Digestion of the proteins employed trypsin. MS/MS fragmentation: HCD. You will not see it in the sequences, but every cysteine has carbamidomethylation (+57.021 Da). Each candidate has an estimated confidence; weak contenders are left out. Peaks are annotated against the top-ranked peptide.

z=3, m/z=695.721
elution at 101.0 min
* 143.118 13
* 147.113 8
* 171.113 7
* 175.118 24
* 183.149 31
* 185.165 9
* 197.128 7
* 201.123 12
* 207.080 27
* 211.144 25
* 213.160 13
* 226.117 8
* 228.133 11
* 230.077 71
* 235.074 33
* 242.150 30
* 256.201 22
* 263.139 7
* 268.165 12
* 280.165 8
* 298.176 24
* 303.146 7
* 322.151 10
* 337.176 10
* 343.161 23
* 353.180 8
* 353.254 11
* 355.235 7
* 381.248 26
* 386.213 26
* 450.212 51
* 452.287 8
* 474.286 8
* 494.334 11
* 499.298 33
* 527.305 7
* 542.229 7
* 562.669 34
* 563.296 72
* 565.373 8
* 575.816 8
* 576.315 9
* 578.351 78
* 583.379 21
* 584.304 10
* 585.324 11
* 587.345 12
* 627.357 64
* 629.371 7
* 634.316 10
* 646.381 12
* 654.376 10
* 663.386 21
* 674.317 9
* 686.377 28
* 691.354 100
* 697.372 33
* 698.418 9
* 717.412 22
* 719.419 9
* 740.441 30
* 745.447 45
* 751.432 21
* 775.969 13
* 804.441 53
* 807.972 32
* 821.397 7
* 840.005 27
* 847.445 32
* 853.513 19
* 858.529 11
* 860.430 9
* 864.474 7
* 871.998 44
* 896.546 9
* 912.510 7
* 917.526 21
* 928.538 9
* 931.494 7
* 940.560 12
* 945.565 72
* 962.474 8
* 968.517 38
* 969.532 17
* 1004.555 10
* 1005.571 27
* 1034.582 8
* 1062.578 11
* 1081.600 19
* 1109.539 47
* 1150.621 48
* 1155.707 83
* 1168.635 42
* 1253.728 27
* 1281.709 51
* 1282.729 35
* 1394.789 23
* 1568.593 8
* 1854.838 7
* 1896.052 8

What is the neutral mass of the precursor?
(m/z − 1.00728) × 3 = 2084.141 Da.

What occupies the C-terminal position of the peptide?
R (arginine).

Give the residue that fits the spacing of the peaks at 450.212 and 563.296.
gap=113.084; residue=leucine or isoleucine (L/I); residue mass=113.084

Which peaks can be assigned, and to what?
175.118: y1
322.151: y2
450.212: y3
563.296: y4
691.354: y5
804.441: y6
917.526: y7
1004.555: y8
751.432: y12++
807.972: y13++
871.998: y14++
928.538: y15++
230.077: b2
343.161: b3
584.304: b5
968.517: b8
1081.600: b9
1168.635: b10
1281.709: b11
1394.789: b12
386.213: y3-CH4SO
499.298: y4-CH4SO
627.357: y5-CH4SO
740.441: y6-CH4SO
940.560: y8-CH4SO
686.377: y11-NH3++
775.969: y13-CH4SO++
840.005: y14-CH4SO++
896.546: y15-CH4SO++
1150.621: b10-H2O
575.816: b10-H2O++
355.235: int LQI
576.315: b10-H2O++ M+1

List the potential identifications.
DNLQILRDLSLLQIQM[Oxidation]R
Conf.: very high
Runners-up: none

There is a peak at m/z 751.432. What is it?
mz=751.432; ion=y12++; description=the last 12 residues (LRDLSLLQIQMR), charge 2+